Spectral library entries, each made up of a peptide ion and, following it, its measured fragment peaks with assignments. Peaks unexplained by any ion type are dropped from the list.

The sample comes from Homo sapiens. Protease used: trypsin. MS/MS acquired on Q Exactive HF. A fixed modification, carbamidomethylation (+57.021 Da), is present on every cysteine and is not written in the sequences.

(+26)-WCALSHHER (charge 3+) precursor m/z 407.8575
[86.0967, 100][immonium L/I]  [102.0550, 24][immonium E]  [110.0713, 81][immonium H]  [112.0868, 6][immonium R-NH3]  [133.0431, 13][immonium C(cam)]
[175.1189, 62][y1]  [185.1077, 39][a1]  [289.6425, 16][y4++]  [304.1607, 35][y2]  [333.1587, 23][y5++]
[345.1574, 9][CAL internal]  [389.6999, 22][y6++]  [424.1931, 10][y3-NH3]  [425.2195, 11][y7++]  [441.2191, 82][y3]
[505.2308, 7][y8++]  [524.2240, 22][b8++]  [578.2771, 50][y4]  [647.2996, 9][y5-H2O]  [665.3096, 94][y5]
[778.3940, 52][y6]  [849.4330, 11][y7]
Probability correct: 90%